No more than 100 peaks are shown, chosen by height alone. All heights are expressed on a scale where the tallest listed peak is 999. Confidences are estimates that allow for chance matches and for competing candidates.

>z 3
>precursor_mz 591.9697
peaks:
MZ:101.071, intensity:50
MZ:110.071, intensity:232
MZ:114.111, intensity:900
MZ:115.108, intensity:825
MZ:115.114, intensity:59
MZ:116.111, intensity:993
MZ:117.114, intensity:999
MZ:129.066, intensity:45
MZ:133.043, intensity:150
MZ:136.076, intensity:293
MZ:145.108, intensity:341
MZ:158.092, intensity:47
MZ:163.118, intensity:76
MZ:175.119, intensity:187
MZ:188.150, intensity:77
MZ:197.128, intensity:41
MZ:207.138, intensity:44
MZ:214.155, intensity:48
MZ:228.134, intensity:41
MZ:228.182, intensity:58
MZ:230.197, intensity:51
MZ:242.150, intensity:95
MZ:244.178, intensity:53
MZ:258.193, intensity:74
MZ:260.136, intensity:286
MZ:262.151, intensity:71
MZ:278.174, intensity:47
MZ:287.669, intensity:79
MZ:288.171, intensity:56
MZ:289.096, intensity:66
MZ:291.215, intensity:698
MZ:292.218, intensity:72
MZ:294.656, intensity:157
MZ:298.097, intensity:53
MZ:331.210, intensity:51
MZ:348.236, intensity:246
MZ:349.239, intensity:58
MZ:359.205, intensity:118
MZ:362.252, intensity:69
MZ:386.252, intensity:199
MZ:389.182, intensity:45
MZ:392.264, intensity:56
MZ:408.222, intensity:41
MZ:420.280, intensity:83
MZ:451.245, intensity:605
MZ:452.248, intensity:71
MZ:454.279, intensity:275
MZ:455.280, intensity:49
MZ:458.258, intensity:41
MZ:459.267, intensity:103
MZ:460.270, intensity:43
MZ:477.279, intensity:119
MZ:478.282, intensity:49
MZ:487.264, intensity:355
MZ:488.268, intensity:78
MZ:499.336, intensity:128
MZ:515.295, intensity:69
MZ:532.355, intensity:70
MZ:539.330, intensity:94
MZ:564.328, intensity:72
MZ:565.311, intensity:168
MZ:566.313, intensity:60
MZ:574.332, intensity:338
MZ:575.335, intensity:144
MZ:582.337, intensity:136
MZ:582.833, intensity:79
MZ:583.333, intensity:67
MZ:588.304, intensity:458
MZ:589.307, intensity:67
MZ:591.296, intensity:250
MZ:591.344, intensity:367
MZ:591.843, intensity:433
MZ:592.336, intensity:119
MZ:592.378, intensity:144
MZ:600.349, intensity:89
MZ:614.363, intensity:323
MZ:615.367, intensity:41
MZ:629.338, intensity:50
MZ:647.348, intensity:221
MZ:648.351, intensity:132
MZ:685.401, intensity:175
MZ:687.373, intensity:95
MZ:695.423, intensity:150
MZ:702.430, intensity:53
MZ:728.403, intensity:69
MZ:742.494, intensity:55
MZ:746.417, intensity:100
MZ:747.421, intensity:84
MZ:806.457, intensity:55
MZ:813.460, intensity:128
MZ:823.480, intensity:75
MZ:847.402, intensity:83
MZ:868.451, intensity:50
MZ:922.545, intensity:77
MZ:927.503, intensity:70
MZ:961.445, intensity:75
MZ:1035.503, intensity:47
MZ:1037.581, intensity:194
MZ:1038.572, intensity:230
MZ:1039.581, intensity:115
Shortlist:
* [+144.1021]-LQIN[+0.9840]AQNC[+57.0215]VHC[+57.0215]K[+144.1021] [0.99]
Mods: an iTRAQ 4-plex tag on the N-terminus, deamidation on N4, carbamidomethylation on C8, carbamidomethylation on C11 and an iTRAQ 4-plex tag on K12
Molecular formula: C68[13C]6H124N22[15N]2O22S2
Mass error: -1.8 ppm
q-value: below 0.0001
Protein's organism: Mus musculus
Measured neutral mass: 1772.887 Da
Order not fixed by the main ion series: none
Labelled peaks: 101.071: immonium Q, 110.071: immonium H, 114.111: reporter ion, 115.108: reporter ion, 115.114: reporter ion, 116.111: reporter ion, 117.114: reporter ion, 133.043: immonium C(cam), 145.108: tag ion, 230.197: a1+, 258.193: b1+, 291.215: y1+, 292.218: y1+ 13C, 294.656: y3++, 386.252: b2+, 451.245: y2+, 452.248: y2+ 13C, 499.336: b3+, 588.304: y3+, 589.307: y3+ 13C, 614.363: b4+, 615.367: b4+ 13C, 685.401: b5+, 687.373: y4+, 813.460: b6+, 847.402: y5+, 927.503: b7+, 961.445: y6+

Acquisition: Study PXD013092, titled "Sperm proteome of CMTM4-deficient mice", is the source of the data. In terms of species, the sample is from Mus musculus. Cmtm4 knockout mice made by CRISPR-Cas9 show male infertility. Sperm proteins from pooled knockout and wild-type mice were compared by iTRAQ-labelled quantitative proteomics. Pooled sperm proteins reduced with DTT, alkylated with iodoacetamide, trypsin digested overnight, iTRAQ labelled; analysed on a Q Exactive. Conditions of this sample: material: sperm; itraq mix: Cmtm4 knockout and wild type. The protease used was trypsin. Data acquired on Q Exactive.